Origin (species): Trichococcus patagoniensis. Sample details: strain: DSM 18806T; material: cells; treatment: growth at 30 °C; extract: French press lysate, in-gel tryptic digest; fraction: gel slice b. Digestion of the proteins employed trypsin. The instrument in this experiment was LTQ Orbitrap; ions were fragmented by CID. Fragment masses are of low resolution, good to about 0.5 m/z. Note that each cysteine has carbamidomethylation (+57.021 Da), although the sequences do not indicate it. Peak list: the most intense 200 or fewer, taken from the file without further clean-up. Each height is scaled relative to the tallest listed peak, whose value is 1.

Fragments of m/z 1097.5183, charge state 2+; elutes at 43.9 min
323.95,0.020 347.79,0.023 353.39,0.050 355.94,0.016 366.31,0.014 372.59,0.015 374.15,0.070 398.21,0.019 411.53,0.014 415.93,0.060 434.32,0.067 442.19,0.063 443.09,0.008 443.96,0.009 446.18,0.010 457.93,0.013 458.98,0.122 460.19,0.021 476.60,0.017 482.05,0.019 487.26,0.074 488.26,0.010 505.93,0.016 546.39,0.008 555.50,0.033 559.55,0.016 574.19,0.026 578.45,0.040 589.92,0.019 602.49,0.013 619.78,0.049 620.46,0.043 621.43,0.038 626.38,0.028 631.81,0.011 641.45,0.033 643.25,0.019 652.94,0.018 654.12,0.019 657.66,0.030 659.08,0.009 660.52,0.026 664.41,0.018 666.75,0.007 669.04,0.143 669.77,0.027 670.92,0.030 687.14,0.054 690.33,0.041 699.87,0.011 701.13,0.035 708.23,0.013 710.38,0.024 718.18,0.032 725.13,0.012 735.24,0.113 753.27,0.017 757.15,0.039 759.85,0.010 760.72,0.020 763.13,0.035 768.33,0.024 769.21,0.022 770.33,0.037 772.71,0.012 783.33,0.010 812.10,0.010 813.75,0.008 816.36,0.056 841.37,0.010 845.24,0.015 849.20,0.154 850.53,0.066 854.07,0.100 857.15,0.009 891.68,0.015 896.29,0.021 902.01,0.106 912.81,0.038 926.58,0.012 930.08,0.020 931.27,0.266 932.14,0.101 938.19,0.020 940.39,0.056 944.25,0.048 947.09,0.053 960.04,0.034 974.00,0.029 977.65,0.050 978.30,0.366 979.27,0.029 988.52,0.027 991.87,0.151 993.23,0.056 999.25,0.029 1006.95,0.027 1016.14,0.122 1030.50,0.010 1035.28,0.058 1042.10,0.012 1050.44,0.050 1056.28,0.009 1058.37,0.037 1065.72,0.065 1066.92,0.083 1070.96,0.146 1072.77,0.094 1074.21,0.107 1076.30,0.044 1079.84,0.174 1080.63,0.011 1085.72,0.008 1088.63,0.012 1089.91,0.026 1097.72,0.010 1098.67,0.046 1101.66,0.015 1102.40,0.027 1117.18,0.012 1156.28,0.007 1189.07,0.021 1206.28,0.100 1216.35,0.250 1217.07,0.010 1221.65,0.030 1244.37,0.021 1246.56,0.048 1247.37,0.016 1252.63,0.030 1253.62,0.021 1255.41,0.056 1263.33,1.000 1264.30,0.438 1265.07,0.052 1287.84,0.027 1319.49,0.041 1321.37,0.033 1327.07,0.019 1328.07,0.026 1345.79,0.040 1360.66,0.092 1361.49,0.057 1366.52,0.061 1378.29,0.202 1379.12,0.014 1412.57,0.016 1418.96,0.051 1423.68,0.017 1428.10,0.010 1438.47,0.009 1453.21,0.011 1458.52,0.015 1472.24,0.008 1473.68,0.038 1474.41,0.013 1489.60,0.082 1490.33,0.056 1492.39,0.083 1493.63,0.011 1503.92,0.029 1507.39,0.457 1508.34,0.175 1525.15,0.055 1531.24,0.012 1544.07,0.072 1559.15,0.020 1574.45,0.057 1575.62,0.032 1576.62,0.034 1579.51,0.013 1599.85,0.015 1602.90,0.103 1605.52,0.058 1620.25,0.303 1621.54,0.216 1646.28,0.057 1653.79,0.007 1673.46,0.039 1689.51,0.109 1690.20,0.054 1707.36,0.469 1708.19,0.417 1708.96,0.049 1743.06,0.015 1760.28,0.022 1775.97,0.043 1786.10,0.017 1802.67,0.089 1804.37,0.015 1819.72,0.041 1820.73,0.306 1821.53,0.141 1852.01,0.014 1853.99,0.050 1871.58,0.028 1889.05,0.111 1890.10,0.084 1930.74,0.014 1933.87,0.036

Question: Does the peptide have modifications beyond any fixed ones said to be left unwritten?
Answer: None.

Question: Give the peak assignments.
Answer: 374.15 = b3, 415.93 = y4-H2O, 458.98 = a4, 487.26 = b4, 488.26 = b4 isotope, 574.19 = b5, 669.04 = b6-H2O, 687.14 = b6, 718.18 = y6-NH3, 735.24 = y6, 816.36 = b7, 849.20 = y7, 854.07 = y15 2+, 902.01 = y16-H2O 2+, 931.27 = b8, 932.14 = b8 isotope, 978.30 = y8, 979.27 = y8 isotope, 1016.14 = y18 2+, 1076.30 = y9-NH3, 1206.28 = y10, 1216.35 = b11, 1263.33 = y11, 1264.30 = y11 isotope, 1378.29 = y12, 1379.12 = y12 isotope, 1490.33 = y13-NH3, 1507.39 = y13, 1508.34 = y13 isotope, 1574.45 = b14, 1575.62 = b14 isotope, 1620.25 = y14, 1689.51 = y15-H2O, 1707.36 = y15, 1708.19 = y15 isotope, 1802.67 = y16-H2O, 1820.73 = y16, 1871.58 = b16-H2O

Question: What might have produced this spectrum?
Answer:
1) YPIISIEDGLDENDWEGTK, probability 99%

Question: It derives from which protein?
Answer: Enolase (eno, A0A2T5IN80), residues 282 to 300.

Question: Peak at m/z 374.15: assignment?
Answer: m/z 374.15: b3, the first 3 residues (YPI), charge 1+.

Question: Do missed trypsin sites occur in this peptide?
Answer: No site was missed.